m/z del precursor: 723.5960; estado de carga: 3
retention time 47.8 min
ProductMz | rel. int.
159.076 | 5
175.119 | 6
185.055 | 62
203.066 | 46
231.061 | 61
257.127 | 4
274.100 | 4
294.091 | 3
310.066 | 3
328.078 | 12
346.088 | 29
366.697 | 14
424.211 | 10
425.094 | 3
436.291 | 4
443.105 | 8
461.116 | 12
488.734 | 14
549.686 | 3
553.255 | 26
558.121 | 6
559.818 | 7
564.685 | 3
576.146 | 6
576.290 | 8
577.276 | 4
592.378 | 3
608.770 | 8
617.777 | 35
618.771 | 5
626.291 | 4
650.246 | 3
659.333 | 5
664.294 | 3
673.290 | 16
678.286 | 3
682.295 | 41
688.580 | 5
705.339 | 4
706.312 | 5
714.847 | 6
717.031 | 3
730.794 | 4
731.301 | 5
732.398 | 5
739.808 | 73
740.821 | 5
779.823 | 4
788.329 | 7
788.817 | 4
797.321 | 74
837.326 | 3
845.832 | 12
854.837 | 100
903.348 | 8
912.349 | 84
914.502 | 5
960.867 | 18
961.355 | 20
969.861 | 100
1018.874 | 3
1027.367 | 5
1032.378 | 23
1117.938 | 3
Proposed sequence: DDDDDDDEEEEDRGTWGR
Conf.: high, 99%
Lower-ranked matches: n/a
Mods: none
Calculated mass: 2167.7686 Da
Precursor mass error: -1.1 ppm
Cleavages seen: 14 of 17
Neutral mass: 2167.766 Da
Order taken from the database: G14-G17
Peak labels:
int. GT	159.076
y1	175.119
a2	203.066
b2	231.061
b3-H2O	328.078
b3	346.088
y6 2+	366.697
y7 2+	424.211
b4-H2O	443.105
b4	461.116
y8 2+	488.734
y9 2+	553.255
b5	576.146
y5	576.290
y10-H2O 2+	608.770
y10 2+	617.777
y11-H2O 2+	673.290
y11 2+	682.295
y12-NH3 2+	731.301
y6	732.398
y12 2+	739.808
y13-H2O 2+	788.329
y13-NH3 2+	788.817
y13 2+	797.321
y14-H2O 2+	845.832
y14 2+	854.837
y15-H2O 2+	903.348
y15 2+	912.349
y16-H2O 2+	960.867
y16-NH3 2+	961.355
y16 2+	969.861
y17-NH3 2+	1018.874
y17 2+	1027.367

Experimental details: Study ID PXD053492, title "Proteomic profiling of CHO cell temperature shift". Biological source: Cricetulus griseus. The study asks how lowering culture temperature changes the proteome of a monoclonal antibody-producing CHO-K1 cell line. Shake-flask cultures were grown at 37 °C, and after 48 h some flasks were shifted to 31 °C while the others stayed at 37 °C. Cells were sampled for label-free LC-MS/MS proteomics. The sample: strain: CHO-K1 (monoclonal antibody producing); material: cells; medium: SFM-II; treatment: 37 °C (no shift). Digested with trypsin. Acquired on Orbitrap Eclipse with HCD.